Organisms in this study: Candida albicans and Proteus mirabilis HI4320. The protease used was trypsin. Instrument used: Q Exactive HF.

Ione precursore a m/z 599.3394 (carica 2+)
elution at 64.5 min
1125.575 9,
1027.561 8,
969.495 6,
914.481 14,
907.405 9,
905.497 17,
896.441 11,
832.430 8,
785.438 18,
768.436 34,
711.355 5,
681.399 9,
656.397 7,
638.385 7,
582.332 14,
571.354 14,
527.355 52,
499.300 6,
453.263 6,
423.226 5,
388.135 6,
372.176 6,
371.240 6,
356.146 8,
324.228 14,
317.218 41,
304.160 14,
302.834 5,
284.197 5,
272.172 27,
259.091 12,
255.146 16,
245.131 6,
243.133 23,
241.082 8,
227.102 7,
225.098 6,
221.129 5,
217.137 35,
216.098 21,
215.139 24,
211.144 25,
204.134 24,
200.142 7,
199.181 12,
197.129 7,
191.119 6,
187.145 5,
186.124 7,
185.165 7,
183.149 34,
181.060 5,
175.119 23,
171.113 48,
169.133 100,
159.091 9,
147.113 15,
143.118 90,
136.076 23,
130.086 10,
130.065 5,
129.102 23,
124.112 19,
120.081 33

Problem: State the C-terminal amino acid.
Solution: Residue: lysine (K).

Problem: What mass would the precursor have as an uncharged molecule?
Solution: From (m/z − 1.00728) × 2 we get 1196.664 Da.

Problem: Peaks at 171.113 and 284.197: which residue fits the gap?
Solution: The distance between the peaks is 113.084, which fits the residue mass of leucine or isoleucine (L/I), 113.084.

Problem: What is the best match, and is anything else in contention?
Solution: {"AVLEEEPILGK": "99%"}

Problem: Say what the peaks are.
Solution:
m/z 147.113: y1+
m/z 204.134: y2+
m/z 317.218: y3+
m/z 527.355: y5+
m/z 656.397: y6+
m/z 785.438: y7+
m/z 914.481: y8+
m/z 1027.561: y9+
m/z 171.113: b2+
m/z 284.197: b3+
m/z 129.102: y1-H2O+
m/z 130.086: y1-NH3+
m/z 186.124: y2-H2O+
m/z 638.385: y6-H2O+
m/z 143.118: a2+
m/z 324.228: int(PIL)
m/z 356.146: int(EEP)
m/z 372.176: int(LEE)
m/z 388.135: int(EEE)
Likely co-fragmented peptide: LMSQFGYHSVM[Oxidation]QVPR, charge 3, m/z 599.29; its peaks: y1+ 175.119, b2+ 245.131, y2+ 272.172, y3+ 371.240, y4+ 499.300, y7+ 832.430, y8+ 969.495